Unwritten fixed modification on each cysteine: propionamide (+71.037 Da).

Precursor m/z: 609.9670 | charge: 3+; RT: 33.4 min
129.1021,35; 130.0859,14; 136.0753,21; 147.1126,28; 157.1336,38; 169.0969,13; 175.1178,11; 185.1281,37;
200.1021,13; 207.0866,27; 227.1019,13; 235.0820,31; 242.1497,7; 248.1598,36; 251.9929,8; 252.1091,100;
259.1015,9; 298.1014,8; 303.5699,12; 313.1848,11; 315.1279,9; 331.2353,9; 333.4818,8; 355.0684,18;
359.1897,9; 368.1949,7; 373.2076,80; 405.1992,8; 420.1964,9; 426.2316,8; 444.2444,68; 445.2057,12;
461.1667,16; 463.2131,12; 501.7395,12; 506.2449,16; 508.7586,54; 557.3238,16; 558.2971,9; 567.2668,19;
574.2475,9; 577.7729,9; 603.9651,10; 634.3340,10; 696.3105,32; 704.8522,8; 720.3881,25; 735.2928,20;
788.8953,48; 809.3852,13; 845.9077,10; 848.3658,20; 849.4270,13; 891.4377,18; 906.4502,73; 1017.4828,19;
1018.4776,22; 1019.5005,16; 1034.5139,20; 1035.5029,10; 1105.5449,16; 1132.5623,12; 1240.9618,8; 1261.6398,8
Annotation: 147.1126 y1; 248.1598 y2; 506.2449 y4; 634.3340 y5; 891.4377 y7; 1019.5005 y8; 1261.6398 y10; 704.8522 y11²⁺; 788.8953 y13²⁺; 845.9077 y14²⁺; 252.1091 b2; 420.1964 b4; 567.2668 b5; 696.3105 b6; 809.3852 b7; 405.1992 b7²⁺; 129.1021 y1-H2O; 130.0859 y1-NH3; 359.1897 y3-H2O; 501.7395 y8-NH3²⁺; 235.0820 b2-NH3; 603.9651 precursor-H2O³⁺; 445.2057 internal PAFE
Candidates, best first:
1) HNPAFELQEQKEETK (confident, 99%)
Modifications: none; Formula: C79H122N22O28; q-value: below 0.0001; Protein: Solute carrier family 13 member 2 (SLC13A2, A0AAA9TIC9); Location: 173-187; Protein's organism: Bos taurus; Observed mass: 1826.879 Da
Likely co-fragmented peptide: LAQGEYIAPEK (2+, m/z 609.82): 185.1281 b2; 313.1848 b3; 373.2076 y3; 444.2444 y4; 720.3881 y6; 906.4502 y8; 1034.5139 y9; 1105.5449 y10

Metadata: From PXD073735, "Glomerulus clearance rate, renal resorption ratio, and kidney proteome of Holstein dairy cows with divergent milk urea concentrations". The analysed material came from Bos taurus. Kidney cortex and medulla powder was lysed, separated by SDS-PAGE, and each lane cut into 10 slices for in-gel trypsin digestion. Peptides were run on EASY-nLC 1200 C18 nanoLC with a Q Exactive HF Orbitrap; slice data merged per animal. Recorded for this sample: strain: German Holstein; material: kidney cortex and medulla; medium: total mixed ration, 15% crude protein. Digestion: trypsin. Mass spectrometer used: Q Exactive HF.